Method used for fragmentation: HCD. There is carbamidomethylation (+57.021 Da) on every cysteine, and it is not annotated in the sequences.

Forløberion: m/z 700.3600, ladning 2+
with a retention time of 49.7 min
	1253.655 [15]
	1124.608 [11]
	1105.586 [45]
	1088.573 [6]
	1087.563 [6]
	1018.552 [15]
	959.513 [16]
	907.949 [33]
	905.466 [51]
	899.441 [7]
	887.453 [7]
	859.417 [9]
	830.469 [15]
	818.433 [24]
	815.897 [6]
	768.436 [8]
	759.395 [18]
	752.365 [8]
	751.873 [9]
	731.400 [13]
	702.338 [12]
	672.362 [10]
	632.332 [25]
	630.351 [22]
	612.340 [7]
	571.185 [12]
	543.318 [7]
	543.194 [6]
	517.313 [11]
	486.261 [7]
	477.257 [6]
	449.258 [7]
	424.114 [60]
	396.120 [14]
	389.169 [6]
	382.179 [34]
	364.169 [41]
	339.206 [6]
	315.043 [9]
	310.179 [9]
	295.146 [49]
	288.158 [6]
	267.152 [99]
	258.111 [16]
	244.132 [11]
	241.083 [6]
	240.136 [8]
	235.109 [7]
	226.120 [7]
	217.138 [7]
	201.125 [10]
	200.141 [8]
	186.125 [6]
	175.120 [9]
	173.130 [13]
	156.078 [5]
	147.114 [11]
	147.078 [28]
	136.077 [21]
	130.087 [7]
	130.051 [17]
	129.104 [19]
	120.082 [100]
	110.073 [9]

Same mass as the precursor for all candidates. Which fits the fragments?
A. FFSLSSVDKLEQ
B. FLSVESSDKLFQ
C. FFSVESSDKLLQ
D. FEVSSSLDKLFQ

Final answer: A, FFSLSSVDKLEQ. The b and y ions that match come to 11 for A, 2 for B, 6 for C and 2 for D.

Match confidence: 99%
Annotation: 120.08 is F immonium, 130.05 is y1-NH3, 147.08 is y1, 173.13 is internal SL-CO, 201.13 is internal SL, 235.11 is internal FS, 244.13 is internal DK, 258.11 is y2-H2O, 267.15 is a2, 288.16 is internal SLS, 295.15 is b2, 364.17 is b3-H2O, 382.18 is b3, 389.17 is internal SSVD, 477.26 is b4-H2O, 486.26 is internal DKLE, 632.33 is y5, 731.40 is y6, 818.43 is y7, 887.45 is y8-H2O, 905.47 is y8, 1018.55 is y9, 1105.59 is y10, 1124.61 is b10, 1253.66 is b11